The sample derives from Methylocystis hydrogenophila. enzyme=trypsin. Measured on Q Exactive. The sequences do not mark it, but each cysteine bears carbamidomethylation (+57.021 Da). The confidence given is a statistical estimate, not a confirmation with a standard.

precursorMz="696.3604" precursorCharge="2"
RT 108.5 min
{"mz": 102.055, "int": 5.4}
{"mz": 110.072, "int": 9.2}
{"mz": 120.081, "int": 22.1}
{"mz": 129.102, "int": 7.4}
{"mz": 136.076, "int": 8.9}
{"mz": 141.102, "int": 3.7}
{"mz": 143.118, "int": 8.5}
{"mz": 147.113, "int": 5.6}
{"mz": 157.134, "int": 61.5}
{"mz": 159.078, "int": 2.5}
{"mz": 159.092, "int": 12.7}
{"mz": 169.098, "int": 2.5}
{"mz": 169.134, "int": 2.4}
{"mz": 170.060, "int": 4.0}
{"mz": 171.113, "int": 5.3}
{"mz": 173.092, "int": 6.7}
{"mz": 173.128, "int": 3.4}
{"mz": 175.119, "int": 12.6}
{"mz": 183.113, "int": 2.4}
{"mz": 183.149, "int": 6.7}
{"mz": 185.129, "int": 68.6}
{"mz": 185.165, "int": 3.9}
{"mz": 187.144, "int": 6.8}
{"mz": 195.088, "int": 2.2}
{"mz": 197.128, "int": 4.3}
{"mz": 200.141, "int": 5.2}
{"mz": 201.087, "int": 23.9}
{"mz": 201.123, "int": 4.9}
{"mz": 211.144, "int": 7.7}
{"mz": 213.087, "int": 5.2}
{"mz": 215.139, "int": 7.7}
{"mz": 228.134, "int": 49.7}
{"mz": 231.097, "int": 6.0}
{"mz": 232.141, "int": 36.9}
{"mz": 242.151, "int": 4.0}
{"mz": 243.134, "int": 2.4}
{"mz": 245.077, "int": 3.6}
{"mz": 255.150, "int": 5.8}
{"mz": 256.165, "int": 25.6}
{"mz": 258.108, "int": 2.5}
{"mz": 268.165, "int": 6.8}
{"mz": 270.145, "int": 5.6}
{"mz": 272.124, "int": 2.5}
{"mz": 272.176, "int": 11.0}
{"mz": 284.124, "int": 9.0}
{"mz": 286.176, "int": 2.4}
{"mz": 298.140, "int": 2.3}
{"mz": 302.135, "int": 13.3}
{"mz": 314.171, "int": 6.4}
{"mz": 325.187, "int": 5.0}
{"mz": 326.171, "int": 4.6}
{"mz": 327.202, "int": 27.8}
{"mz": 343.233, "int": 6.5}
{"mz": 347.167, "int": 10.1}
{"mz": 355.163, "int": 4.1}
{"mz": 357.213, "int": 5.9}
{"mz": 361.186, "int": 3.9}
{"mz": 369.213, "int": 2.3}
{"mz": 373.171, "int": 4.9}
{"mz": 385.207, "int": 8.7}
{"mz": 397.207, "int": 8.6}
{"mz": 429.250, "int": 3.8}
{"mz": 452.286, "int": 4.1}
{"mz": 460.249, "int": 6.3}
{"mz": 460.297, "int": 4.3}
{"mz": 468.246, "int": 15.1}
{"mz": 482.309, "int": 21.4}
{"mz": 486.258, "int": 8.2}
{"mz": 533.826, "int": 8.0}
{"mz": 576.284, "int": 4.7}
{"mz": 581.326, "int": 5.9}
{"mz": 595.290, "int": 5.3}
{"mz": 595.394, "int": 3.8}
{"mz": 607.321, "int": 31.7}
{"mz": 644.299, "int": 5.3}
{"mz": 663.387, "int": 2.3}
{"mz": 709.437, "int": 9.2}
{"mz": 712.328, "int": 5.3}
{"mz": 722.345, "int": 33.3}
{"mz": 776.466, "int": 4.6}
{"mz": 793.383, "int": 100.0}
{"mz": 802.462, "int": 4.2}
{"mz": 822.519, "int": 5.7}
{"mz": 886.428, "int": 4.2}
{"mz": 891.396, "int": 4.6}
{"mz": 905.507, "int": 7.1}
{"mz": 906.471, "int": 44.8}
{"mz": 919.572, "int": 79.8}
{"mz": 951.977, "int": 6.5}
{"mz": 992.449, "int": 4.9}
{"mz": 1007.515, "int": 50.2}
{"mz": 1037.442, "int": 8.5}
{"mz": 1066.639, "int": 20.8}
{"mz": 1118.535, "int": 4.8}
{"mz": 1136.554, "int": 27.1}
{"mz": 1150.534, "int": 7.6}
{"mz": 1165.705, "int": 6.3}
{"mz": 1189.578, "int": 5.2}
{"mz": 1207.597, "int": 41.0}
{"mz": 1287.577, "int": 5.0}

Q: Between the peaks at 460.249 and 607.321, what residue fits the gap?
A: Observed 147.072, residue mass 147.068, matched to phenylalanine (F).

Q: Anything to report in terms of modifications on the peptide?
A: No, none.

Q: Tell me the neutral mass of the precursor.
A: With 1.00728 as the proton mass, (m/z − 1.00728) × 2 = 1390.706 Da.

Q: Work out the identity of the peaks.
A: 175.119: y1, 232.141: y2, 347.167: y3, 460.249: y4, 607.321: y5, 722.345: y6, 793.383: y7, 906.471: y8, 1007.515: y9, 1136.554: y10, 1207.597: y11, 185.129: b2, 256.165: b3, 385.207: b4, 486.258: b5, 1189.578: y11-18, 595.290: y11-18^2+, 468.246: b5-18, 581.326: b6-18, 157.134: a2, 357.213: a4, 173.092: internal AE-28, 187.144: internal TI-28, 197.128: internal TI-18, 201.087: internal AE, 213.087: internal ET-18, 215.139: internal TI, 231.097: internal ET, 268.165: internal TIA-18, 284.124: internal AET-18, 286.176: internal TIA, 302.135: internal AET, 314.171: internal LAE, 102.055: immonium E, 120.081: immonium F

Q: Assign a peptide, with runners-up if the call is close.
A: ALAETIADFLDGR
Conf.: near certain, 99%
Probable second peptide in the scan: LNVFPINIPPLR/2 at m/z 696.92, with 228.134: b2, 327.202: b3, 482.309: y4, 595.394: y5, 709.437: y6, 822.519: y7, 919.572: y8, 1066.639: y9, 1165.705: y10